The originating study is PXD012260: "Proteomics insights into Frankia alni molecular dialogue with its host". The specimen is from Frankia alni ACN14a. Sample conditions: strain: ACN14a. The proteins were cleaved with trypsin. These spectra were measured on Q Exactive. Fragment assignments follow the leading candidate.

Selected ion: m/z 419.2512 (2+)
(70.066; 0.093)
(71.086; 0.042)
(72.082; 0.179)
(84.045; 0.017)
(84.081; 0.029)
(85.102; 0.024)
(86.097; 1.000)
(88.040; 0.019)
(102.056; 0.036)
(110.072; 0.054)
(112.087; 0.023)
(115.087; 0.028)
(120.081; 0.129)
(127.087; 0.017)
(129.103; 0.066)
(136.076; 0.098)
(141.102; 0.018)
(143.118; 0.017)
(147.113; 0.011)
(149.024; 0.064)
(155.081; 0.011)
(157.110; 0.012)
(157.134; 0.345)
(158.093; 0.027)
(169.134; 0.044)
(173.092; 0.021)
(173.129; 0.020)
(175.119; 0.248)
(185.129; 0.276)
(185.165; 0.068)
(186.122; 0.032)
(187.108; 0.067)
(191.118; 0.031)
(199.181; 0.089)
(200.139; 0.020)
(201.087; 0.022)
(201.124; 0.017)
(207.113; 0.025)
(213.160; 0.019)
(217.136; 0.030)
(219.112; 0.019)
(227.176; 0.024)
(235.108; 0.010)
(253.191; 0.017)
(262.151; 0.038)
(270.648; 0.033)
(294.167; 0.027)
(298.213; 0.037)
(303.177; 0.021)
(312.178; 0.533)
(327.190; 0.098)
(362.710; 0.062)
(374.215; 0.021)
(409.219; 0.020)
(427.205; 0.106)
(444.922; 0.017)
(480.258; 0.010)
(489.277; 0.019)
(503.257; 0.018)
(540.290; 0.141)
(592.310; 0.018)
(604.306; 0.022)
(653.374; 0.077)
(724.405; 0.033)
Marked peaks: Imm-L/I (86.10); Imm-D (88.04); Imm-H (110.07); Imm-R-NH3 (112.09); y1-H2O (157.11); a2 (157.13); y1-NH3 (158.09); y1 (175.12); b2 (185.13); internal LL-CO (199.18); internal LL (227.18); y4 2+ (270.65); y2-H2O (294.17); b3 (298.21); y2 (312.18); y5 2+ (327.19); y6 2+ (362.71); y3 (427.21); y4 (540.29); y5 (653.37); y6 (724.41)
Match: LALLDHR, probability 99%
PTMs: none; Chemical formula: C37H64N12O10; Theoretical neutral mass: 836.4868 Da; Cleavages seen: 6 of 6